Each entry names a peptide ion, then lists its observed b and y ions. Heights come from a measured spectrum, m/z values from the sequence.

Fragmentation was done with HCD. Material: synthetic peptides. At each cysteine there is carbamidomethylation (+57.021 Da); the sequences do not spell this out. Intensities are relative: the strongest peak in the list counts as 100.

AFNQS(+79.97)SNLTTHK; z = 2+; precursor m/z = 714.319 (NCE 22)
-----
147.113 -> 14 <y1>
219.113 -> 10 <b2>
284.172 -> 16 <y2>
333.156 -> 13 <b3>
385.219 -> 18 <y3>
486.267 -> 30 <y4>
605.267 -> 100 <y10++>
678.801 -> 16 <y11++>
713.394 -> 12 <y6>
800.426 -> 21 <y7>
942.372 -> 11 <b8>
967.424 -> 29 <y8>
1043.419 -> 14 <b9>
1209.526 -> 13 <y10>
-----

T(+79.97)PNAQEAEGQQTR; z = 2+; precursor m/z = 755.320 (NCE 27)
-----
175.119 -> 6 <y1>
276.167 -> 10 <y2>
279.074 -> 9 <b2>
393.117 -> 5 <b3>
404.225 -> 10 <y3>
464.154 -> 11 <b4>
523.747 -> 5 <y9++>
532.284 -> 4 <y4>
559.265 -> 7 <y10++>
589.305 -> 44 <y5>
592.213 -> 3 <b5>
616.287 -> 12 <y11++>
664.813 -> 60 <y12++>
718.348 -> 31 <y6>
721.255 -> 4 <b6>
789.385 -> 61 <y7>
918.428 -> 59 <y8>
921.335 -> 3 <b8>
1046.486 -> 48 <y9>
1117.523 -> 100 <y10>
1231.566 -> 11 <y11>
1328.619 -> 5 <y12>
-----

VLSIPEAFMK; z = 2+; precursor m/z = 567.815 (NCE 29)
-----
147.113 -> 6 <y1>
213.160 -> 32 <b2>
278.153 -> 1 <y2>
300.192 -> 19 <b3>
361.681 -> 11 <y6++>
425.222 -> 4 <y3>
496.259 -> 9 <y4>
625.301 -> 2 <y5>
722.354 -> 100 <y6>
835.438 -> 9 <y7>
922.470 -> 77 <y8>
988.517 -> 3 <b9>
1035.554 -> 8 <y9>
-----

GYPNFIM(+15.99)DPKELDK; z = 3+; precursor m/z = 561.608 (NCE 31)
-----
147.113 -> 16 <y1>
221.092 -> 11 <b2>
262.140 -> 6 <y2>
365.211 -> 100 <y6++>
375.224 -> 6 <y3>
496.242 -> 8 <y8++>
504.266 -> 7 <y4>
552.784 -> 15 <y9++>
626.318 -> 26 <y10++>
632.361 -> 3 <y5>
683.340 -> 29 <y11++>
729.414 -> 24 <y6>
731.866 -> 56 <y12++>
844.441 -> 6 <y7>
991.477 -> 9 <y8>
1104.561 -> 5 <y9>
1251.629 -> 2 <y10>
-----